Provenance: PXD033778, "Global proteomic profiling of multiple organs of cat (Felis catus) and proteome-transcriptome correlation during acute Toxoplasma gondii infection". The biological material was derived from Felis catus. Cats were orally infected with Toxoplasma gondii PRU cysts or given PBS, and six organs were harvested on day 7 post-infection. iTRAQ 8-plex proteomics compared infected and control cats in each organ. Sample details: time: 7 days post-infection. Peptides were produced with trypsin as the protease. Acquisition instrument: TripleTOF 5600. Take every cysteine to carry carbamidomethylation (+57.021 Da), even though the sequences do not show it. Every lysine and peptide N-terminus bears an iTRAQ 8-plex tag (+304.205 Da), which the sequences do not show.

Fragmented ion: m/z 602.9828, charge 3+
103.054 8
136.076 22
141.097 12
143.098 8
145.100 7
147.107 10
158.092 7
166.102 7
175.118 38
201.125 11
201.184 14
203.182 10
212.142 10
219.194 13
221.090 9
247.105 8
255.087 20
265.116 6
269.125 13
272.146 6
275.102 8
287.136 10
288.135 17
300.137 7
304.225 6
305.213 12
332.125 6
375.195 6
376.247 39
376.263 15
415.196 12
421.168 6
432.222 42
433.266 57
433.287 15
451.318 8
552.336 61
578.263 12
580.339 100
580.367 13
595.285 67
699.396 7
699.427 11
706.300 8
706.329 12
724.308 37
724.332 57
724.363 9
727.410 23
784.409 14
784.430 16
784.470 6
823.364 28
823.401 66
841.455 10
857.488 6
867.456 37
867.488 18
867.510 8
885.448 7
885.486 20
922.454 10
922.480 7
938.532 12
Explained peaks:
  136.076 imm(Y)
  158.092 y1-NH3
  175.118 y1
  201.125 internal TV
  221.090 internal YG
  287.136 y2-NH3
  305.213 cleaved tag
  375.195 y3
  376.247 b1
  415.196 y4-NH3
  432.222 y4
  433.266 b2
  552.336 a3
  578.263 y5-NH3
  580.339 b3
  595.285 y5
  706.329 y6-H2O
  724.332 y6
  727.410 b4
  784.430 b5
  823.401 y7
  857.488 a6
  867.456 b6-H2O
  885.486 b6
  922.454 y8
ID: AGFFGTVVEYGAER
ID confidence: high, 99%
Other contenders: nothing close
Modified residues: only the fixed ones; Formula: C76[13C]7H123N20[15N]O24; Mass error: +0.6 ppm; Bond coverage: 12 of 13; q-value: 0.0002; Protein match: J domain-containing protein (DNAJC11, A0ABI8A345); Position in protein: 328-341; Precursor neutral mass: 1805.927 Da; Order taken from the database: A12-E13